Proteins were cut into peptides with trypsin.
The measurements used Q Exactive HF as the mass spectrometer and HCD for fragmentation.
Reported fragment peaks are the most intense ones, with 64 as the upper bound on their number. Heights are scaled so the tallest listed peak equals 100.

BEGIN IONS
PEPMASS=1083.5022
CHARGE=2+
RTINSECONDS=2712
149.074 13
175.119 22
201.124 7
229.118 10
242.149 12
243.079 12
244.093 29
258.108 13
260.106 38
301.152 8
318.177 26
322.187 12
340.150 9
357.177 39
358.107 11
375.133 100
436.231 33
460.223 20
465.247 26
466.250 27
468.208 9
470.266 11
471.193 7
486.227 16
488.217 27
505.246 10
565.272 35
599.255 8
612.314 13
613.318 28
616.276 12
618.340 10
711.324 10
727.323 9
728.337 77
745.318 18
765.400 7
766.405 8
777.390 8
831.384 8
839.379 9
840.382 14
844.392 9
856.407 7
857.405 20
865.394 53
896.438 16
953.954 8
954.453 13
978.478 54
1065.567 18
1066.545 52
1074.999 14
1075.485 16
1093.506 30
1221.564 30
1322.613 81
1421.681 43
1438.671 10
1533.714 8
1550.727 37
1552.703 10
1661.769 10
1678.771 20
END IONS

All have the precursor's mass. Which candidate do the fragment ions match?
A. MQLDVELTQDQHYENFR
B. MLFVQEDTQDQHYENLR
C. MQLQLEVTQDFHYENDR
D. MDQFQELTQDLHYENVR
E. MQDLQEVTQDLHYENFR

(E)
Compare the matched b and y ions: 11 for A, 1 for B, 3 for C, 3 for D and 22 for E.

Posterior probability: 99%
Explained peaks: 375.133 = b3, 1322.613 = y10, 728.337 = y5, 978.478 = y7, 865.394 = y6, 1421.681 = y11, 357.177 = internal QDL, 260.106 = b2, 1550.727 = y12, 565.272 = y4, 436.231 = y3, 1093.506 = y8, 1221.564 = y9, 244.093 = internal QD, 488.217 = b4, 175.119 = y1, 460.223 = a4, 1678.771 = y13, 745.318 = b6, 896.438 = y14^2, 954.453 = y15^2+i, 258.108 = internal QE, 616.276 = b5, 243.079 = b2-NH3, 322.187 = y2, 242.149 = internal LQ, 358.107 = b3-NH3, 1661.769 = y13-NH3, 229.118 = internal DL, 1438.671 = b12, 711.324 = b12-NH3^2, 844.392 = b7, 831.384 = y13-NH3^2, 953.954 = y15^2, 599.255 = b5-NH3, 471.193 = b4-NH3, 201.124 = internal VT